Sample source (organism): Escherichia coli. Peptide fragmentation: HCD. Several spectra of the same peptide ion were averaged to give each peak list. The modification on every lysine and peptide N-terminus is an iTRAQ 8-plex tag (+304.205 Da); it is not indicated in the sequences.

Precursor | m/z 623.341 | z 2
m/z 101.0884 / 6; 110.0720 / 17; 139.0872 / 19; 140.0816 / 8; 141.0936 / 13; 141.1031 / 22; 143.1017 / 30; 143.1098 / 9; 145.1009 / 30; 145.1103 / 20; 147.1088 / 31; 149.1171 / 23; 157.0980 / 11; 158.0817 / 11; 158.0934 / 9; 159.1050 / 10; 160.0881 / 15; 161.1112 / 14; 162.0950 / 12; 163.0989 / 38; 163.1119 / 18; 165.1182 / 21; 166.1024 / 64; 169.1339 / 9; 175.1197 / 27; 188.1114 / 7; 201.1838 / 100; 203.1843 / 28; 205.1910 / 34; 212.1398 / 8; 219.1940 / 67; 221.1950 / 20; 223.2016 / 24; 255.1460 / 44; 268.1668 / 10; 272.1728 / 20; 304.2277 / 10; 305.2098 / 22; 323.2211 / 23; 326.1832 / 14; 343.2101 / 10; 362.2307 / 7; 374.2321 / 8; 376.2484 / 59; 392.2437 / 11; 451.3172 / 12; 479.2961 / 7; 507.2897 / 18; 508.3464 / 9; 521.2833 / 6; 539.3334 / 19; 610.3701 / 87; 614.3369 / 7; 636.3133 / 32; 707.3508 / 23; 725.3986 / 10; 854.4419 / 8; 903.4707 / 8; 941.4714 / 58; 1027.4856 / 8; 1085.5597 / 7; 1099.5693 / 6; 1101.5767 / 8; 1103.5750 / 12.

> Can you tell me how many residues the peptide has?
Length: 9 residues.

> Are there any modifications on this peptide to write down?
None.

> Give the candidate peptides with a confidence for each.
{"SEDAPVAPR": "99%"}

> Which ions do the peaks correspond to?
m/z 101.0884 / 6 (?); 110.0720 / 17 (?); 139.0872 / 19 (?); 140.0816 / 8 (?); 141.0936 / 13 (?); 141.1031 / 22 (?); 143.1017 / 30 (?); 143.1098 / 9 (?); 145.1009 / 30 (?); 145.1103 / 20 (?); 147.1088 / 31 (?); 149.1171 / 23 (?); 157.0980 / 11 (?); 158.0817 / 11 (?); 158.0934 / 9 (y1-NH3); 159.1050 / 10 (?); 160.0881 / 15 (?); 161.1112 / 14 (?); 162.0950 / 12 (?); 163.0989 / 38 (?); 163.1119 / 18 (?); 165.1182 / 21 (?); 166.1024 / 64 (?); 169.1339 / 9 (?); 175.1197 / 27 (y1); 188.1114 / 7 (?); 201.1838 / 100 (?); 203.1843 / 28 (?); 205.1910 / 34 (?); 212.1398 / 8 (?); 219.1940 / 67 (?); 221.1950 / 20 (?); 223.2016 / 24 (?); 255.1460 / 44 (y2-NH3); 268.1668 / 10 (internal APV); 272.1728 / 20 (y2); 304.2277 / 10 (?); 305.2098 / 22 (whole tag); 323.2211 / 23 (?); 326.1832 / 14 (y3-NH3); 343.2101 / 10 (y3); 362.2307 / 7 (?); 374.2321 / 8 (?); 376.2484 / 59 (?); 392.2437 / 11 (b1); 451.3172 / 12 (?); 479.2961 / 7 (?); 507.2897 / 18 (?); 508.3464 / 9 (?); 521.2833 / 6 (b2); 539.3334 / 19 (y5); 610.3701 / 87 (y6); 614.3369 / 7 (p-H2O²⁺); 636.3133 / 32 (b3); 707.3508 / 23 (b4); 725.3986 / 10 (y7); 854.4419 / 8 (y8); 903.4707 / 8 (b6); 941.4714 / 58 (?); 1027.4856 / 8 (?); 1085.5597 / 7 (?); 1099.5693 / 6 (?); 1101.5767 / 8 (?); 1103.5750 / 12 (?).

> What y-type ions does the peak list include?
y1, y2, y3, y5, y6, y7 and y8.

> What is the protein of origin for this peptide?
Protein AsmA (asmA, P28249), residues 122 to 130.

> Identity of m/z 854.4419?
The ion y8 gives the peak at m/z 854.4419; it corresponds to the last 8 residues (EDAPVAPR), charge 1+.

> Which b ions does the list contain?
b1, b2, b3, b4 and b6.